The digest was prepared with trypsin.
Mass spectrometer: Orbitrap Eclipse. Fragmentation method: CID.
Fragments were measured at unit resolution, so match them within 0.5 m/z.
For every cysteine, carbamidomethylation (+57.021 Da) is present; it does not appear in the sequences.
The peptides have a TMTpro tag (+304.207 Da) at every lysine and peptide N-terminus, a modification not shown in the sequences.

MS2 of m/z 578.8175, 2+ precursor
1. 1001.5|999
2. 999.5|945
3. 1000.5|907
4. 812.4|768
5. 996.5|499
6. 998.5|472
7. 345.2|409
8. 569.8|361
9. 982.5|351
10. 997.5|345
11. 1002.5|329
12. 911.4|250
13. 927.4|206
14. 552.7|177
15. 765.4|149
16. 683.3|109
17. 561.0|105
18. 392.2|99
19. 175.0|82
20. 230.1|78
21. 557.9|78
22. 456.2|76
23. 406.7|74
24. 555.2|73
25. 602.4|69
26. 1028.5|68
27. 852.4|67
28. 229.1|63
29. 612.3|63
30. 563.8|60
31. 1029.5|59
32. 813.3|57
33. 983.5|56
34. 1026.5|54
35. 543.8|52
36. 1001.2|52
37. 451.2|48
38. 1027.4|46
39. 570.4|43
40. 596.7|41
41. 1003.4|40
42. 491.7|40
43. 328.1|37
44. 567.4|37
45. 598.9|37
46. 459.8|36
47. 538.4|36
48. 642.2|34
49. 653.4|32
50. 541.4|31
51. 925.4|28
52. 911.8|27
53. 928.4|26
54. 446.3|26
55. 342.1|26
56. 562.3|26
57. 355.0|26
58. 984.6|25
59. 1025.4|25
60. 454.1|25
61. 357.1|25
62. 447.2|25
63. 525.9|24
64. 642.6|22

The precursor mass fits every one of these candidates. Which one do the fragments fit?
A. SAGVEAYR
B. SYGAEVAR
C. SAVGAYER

Which one? B, SYGAEVAR. Per candidate, the matched b and y ions number 5 for A, 11 for B and 6 for C.

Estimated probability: 99%
Peak identities:
* 175.0 = y1
* 328.1 = y3-NH3
* 345.2 = y3
* 392.2 = b1
* 456.2 = y4-H2O
* 555.2 = b2
* 569.8 = p-H2O^2
* 602.4 = y6
* 612.3 = b3
* 683.3 = b4
* 765.4 = y7
* 812.4 = b5
* 813.3 = b5 13C
* 911.4 = b6
* 982.5 = b7
* 983.5 = b7 13C